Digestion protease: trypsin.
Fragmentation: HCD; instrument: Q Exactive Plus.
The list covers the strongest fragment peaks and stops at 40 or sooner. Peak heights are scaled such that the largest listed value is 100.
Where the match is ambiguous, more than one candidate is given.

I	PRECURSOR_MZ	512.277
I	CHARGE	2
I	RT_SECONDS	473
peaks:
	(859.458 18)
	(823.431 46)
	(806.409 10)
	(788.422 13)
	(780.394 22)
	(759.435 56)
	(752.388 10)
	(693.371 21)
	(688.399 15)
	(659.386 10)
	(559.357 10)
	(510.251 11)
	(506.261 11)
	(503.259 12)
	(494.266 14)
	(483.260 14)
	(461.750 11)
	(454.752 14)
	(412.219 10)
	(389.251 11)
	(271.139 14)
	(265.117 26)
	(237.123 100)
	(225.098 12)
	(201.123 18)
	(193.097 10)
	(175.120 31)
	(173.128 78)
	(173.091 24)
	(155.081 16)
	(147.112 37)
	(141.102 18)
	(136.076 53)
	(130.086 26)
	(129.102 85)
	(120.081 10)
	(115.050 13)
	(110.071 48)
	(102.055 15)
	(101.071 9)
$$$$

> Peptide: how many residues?
8 residues in total.

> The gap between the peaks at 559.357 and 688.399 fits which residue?
For a gap of 129.042, the match is glutamate (E), with residue mass 129.043.

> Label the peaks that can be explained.
147.112 [y1 +K]; 389.251 [y2 +K[GG]]; 559.357 [y4 +AV]; 688.399 [y5 +E]; 759.435 [y6 +A]; 461.750 [y7^2 +Y]; 265.117 [b2 +TY]; 129.102 [y1-H2O]; 130.086 [y1-NH3]; 237.123 [a2]; 102.055 [immonium E]; 136.076 [immonium Y]

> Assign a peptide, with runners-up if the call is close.
#1 TYAEAVK[GG]K [0.99]